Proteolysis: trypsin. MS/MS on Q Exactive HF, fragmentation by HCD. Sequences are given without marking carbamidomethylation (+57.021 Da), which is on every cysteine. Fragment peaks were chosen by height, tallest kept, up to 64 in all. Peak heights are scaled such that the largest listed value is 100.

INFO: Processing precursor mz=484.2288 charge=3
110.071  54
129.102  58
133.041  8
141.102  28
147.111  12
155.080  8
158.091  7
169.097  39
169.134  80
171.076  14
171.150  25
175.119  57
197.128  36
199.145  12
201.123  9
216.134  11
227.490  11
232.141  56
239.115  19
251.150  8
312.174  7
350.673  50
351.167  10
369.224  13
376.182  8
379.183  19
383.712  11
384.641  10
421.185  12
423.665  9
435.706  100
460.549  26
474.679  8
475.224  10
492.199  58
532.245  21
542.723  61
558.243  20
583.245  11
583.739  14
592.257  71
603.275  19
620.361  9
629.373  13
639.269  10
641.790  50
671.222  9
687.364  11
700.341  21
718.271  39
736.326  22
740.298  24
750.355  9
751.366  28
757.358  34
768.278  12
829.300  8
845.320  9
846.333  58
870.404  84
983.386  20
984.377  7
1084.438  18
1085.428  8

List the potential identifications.
APVVTHQCHMDR
Estimated probability: 99%

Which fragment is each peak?
y1 175.119
y3 421.185
y4 558.243
y5 718.271
y6 846.333
y6^2+ 423.665
y7 983.386
y7^2+ 492.199
y8 1084.438
y8^2+ 542.723
y9^2+ 592.257
y10^2+ 641.790
y11^3+ 460.549
b2 169.097
y1-NH3 158.091
y6-NH3 829.300
y9-H2O^2+ 583.245
y9-NH3^2+ 583.739
a2 141.102
immonium H 110.071
immonium C(cam) 133.041